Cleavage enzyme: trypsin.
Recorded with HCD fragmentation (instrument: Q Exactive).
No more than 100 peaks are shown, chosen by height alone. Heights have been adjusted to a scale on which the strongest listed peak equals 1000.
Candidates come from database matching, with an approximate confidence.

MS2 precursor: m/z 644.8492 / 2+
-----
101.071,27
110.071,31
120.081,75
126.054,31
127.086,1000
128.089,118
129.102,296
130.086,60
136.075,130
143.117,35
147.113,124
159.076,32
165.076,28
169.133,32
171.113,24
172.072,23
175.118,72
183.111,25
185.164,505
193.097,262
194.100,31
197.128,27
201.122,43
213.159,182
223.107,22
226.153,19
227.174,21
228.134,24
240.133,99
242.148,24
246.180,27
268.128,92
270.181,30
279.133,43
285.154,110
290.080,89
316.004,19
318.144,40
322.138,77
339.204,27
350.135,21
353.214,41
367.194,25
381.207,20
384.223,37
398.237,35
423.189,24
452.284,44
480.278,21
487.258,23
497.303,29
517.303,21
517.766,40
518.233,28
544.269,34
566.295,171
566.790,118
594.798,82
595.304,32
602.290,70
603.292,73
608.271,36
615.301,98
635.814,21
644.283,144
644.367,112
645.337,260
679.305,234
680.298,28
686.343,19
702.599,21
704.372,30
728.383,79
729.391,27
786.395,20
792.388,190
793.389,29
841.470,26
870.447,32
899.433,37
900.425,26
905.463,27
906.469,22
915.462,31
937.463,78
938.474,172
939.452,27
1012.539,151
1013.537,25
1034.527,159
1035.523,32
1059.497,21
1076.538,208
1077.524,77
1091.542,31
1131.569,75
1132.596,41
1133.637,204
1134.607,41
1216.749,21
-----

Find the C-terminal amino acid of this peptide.
K (lysine).

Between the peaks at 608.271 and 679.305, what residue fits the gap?
Gap of 71.034 observed, consistent with residue mass 71.037 for alanine (A).

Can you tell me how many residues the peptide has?
12 residues long.

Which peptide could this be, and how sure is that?
  VIGNLIANAM(+15.99)EK, probability 99%

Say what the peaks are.
147.113 [y1], 423.189 [y3], 608.271 [y5], 679.305 [y6], 792.388 [y7], 905.463 [y8], 1076.538 [y10], 213.159 [b2], 270.181 [b3], 384.223 [b4], 497.303 [b5], 129.102 [y1-H2O], 130.086 [y1-NH3], 544.269 [y5-CH4SO], 841.470 [y8-CH4SO], 1012.539 [y10-CH4SO], 367.194 [b4-NH3], 480.278 [b5-NH3], 185.164 [a2], 285.154 [internal-IGN], 398.237 [internal-IGNL], 793.389 [y7 iso1], 906.469 [y8 iso1], 1013.537 [y10-CH4SO iso1]